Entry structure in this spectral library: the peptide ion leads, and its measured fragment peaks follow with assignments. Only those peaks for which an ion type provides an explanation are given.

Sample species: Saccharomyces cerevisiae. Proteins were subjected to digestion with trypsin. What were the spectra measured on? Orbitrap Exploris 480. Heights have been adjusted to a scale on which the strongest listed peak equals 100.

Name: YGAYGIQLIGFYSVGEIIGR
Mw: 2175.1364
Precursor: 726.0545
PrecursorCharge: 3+
peaks:
  1310.700: 4  # y12+
  1197.630: 34  # y11+
  1183.617: 8  # b11+
  1140.600: 8  # y10+
  1036.549: 10  # b10+
  993.538: 19  # y9+
  979.532: 7  # b9+
  866.443: 17  # b8+
  849.420: 4  # b8-NH3+
  830.474: 50  # y8+
  753.359: 13  # b7+
  743.444: 31  # y7+
  736.337: 5  # b7-NH3+
  644.373: 100  # y6+
  625.300: 9  # b6+
  607.293: 3  # b6-H2O+
  597.303: 7  # a6+
  587.351: 14  # y5+
  512.214: 6  # b5+
  462.234: 6  # int(YGIQ)
  458.308: 15  # y4+
  437.178: 3  # b4-H2O+
  412.256: 6  # int(GIQL)
  345.227: 12  # y3+
  328.200: 3  # y3-NH3+
  300.157: 5  # int(GEI)
  299.172: 6  # int(GIQ)
  292.130: 12  # b3+
  251.101: 3  # int(YS)
  242.150: 6  # int(IQ)
  232.140: 13  # y2+
  221.092: 12  # b2+
  214.155: 3  # int(IQ-CO)
  205.098: 3  # int(GF)
  187.110: 4  # int(SV)
  177.102: 6  # int(GF-CO)
  175.119: 9  # y1+
  159.113: 7  # int(SV-CO)
  136.076: 52  # immonium Y
  120.081: 44  # immonium F
  101.071: 5  # immonium Q
Estimated confidence: 0.99

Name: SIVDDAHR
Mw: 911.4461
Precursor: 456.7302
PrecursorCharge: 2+
peaks:
  712.336: 85  # y6+
  695.312: 3  # y6-NH3+
  694.324: 2  # y6-H2O+
  613.268: 47  # y5+
  596.247: 2  # y5-NH3+
  595.258: 2  # y5-H2O+
  498.240: 21  # y4+
  383.214: 19  # y3+
  356.672: 5  # y6++
  312.177: 5  # y2+
  295.151: 3  # y2-NH3+
  215.103: 2  # int(VD)
  213.160: 2  # int(IV)
  201.123: 28  # b2+
  185.165: 3  # int(IV-CO)
  175.119: 14  # y1+
  173.128: 100  # a2+
  110.071: 13  # immonium H
Estimated confidence: 0.99

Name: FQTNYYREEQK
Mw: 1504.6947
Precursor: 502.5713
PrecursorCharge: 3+
peaks:
  1129.533: 5  # y8+
  1085.461: 2  # b8-NH3+
  1015.484: 8  # y7+
  998.463: 3  # y7-NH3+
  852.424: 9  # y6+
  835.395: 3  # y6-NH3+
  689.358: 3  # y5+
  679.820: 3  # y10++
  670.818: 6  # y10-H2O++
  615.791: 19  # y9++
  607.279: 3  # y9-H2O++ iso1
  606.780: 3  # y9-H2O++
  565.267: 6  # y8++
  508.245: 4  # y7++
  276.134: 5  # b2+
  275.172: 3  # y2+
  259.109: 4  # b2-NH3+
  258.143: 5  # y2-NH3+
  257.161: 4  # y2-H2O+
  216.098: 7  # int(TN)
  147.113: 8  # y1+
  136.076: 7  # immonium Y
  130.086: 7  # y1-NH3+
  129.102: 16  # y1-H2O+
  120.081: 100  # immonium F
  101.071: 5  # immonium Q
Estimated confidence: 0.99

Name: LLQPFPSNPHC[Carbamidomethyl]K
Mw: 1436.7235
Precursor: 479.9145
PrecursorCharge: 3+
peaks:
  1083.516: 5  # y9+
  986.449: 13  # y8+
  839.383: 100  # y7+
  822.359: 5  # y7-NH3+
  821.375: 6  # y7-H2O+
  742.332: 20  # y6+
  693.281: 5  # int(PSNPHC[Carbamidomethyl])
  655.293: 7  # y5+
  597.279: 17  # y10-H2O++
  541.255: 28  # y4+
  493.729: 12  # y8++
  444.202: 13  # y3+
  420.194: 49  # y7++
  411.194: 6  # y7-H2O++
  395.151: 4  # int(PHC[Carbamidomethyl])
  355.235: 5  # b3+
  307.144: 20  # y2+
  299.135: 5  # int(PSN)
  281.126: 5  # int(PSN-H2O)
  271.133: 10  # y4++
  245.129: 21  # int(PF)
  242.151: 8  # int(LQ)
  235.120: 5  # int(PH)
  227.176: 22  # b2+
  226.117: 6  # int(QP)
  217.133: 63  # int(PF-CO)
  199.180: 58  # a2+
  185.092: 4  # int(PS)
  147.113: 19  # y1+
  130.086: 8  # y1-NH3+
  129.102: 23  # y1-H2O+
  120.081: 48  # immonium F
  110.071: 11  # immonium H
  101.071: 46  # immonium Q
Estimated confidence: 0.99

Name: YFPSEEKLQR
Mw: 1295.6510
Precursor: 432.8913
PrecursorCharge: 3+
peaks:
  889.472: 56  # y7+
  802.443: 21  # y6+
  673.401: 23  # y5+
  544.359: 11  # y4+
  493.768: 51  # y8++
  445.241: 20  # y7++
  416.259: 6  # y3+
  329.512: 8  # y8+++
  311.140: 6  # b2+
  303.179: 6  # y2+
  283.144: 52  # a2+
  242.153: 8  # int(LQ)
  217.081: 5  # int(SE)
  185.092: 9  # int(PS)
  175.119: 17  # y1+
  158.090: 5  # y1-NH3+
  157.097: 11  # int(PS-CO)
  136.076: 100  # immonium Y
  120.081: 96  # immonium F
  101.071: 9  # immonium Q
Estimated confidence: 0.99

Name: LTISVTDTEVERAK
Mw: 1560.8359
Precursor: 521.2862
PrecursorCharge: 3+
peaks:
  1234.625: 40  # y11+
  1147.592: 16  # y10+
  1048.527: 100  # y9+
  1030.515: 10  # y9-H2O+
  947.480: 48  # y8+
  930.452: 4  # y8-NH3+
  929.472: 5  # y8-H2O+
  832.453: 49  # y7+
  815.424: 4  # y7-NH3+
  814.447: 4  # y7-H2O+
  731.404: 24  # y6+
  724.883: 17  # y13++
  713.396: 4  # y6-H2O+
  674.359: 37  # y12++
  665.352: 6  # y12-H2O++
  617.817: 76  # y11++
  608.815: 12  # y11-H2O++
  602.363: 30  # y5+
  574.300: 25  # y10++
  565.293: 4  # y10-H2O++
  524.768: 45  # y9++
  515.762: 7  # y9-H2O++
  503.295: 19  # y4+
  474.246: 6  # y8++
  416.732: 10  # y7++
  374.252: 8  # y3+
  310.215: 7  # b3-H2O+
  302.171: 9  # int(TIS)
  288.156: 5  # int(SVT)
  284.161: 10  # int(TIS-H2O)
  218.150: 4  # y2+
  217.082: 7  # int(TD)
  215.139: 48  # b2+
  201.123: 23  # y2-NH3+
  197.128: 17  # b2-H2O+
  187.144: 94  # a2+
  187.110: 25  # int(SV)
  159.113: 38  # int(SV-CO)
  147.113: 5  # y1+
  130.087: 6  # y1-NH3+
  129.102: 10  # y1-H2O+
  102.055: 5  # immonium E
Estimated confidence: 0.99